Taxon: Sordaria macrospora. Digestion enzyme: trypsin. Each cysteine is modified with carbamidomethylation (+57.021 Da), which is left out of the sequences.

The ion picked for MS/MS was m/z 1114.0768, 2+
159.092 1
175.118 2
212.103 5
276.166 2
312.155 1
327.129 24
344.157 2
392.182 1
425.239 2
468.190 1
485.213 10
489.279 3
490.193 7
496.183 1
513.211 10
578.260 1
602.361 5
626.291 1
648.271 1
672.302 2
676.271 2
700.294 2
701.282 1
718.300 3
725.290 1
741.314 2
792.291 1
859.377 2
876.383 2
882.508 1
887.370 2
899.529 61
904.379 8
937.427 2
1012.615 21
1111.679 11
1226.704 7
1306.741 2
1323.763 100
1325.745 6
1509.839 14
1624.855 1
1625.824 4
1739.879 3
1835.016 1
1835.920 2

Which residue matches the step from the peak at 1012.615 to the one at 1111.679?
Peak-to-peak difference 99.064; matches valine (V), residue mass 99.068.

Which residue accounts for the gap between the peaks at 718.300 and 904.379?
Measured gap 186.079 versus residue mass 186.079: a match to tryptophan (W).

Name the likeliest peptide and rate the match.
IDYPNDWPDVIPSIINVTR
P(correct): 0.99

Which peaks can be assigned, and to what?
159.092 immonium W; 175.118 y(1); 212.103 internal PN; 276.166 y(2); 312.155 internal PDV; 327.129 internal PND; 392.182 b(3); 425.239 internal PDVI; 489.279 y(4); 490.193 internal DYPN; 513.211 internal PNDW; 602.361 y(5); 700.294 b(6)-H2O; 701.282 b(6)-NH3; 718.300 b(6); 725.290 internal PNDWPD; 876.383 a(7); 882.508 y(8)-NH3; 899.529 y(8); 904.379 b(7); 1012.615 y(9); 1111.679 y(10); 1226.704 y(11); 1306.741 y(12)-NH3; 1323.763 y(12); 1509.839 y(13); 1624.855 y(14)

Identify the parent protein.
Importin N-terminal domain-containing protein (SMACR_04965, A0A8S8ZZS3), residues 157 to 175.

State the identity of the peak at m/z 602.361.
The identity of the m/z 602.361 peak is y(5): the last 5 residues (INVTR), charge 1+.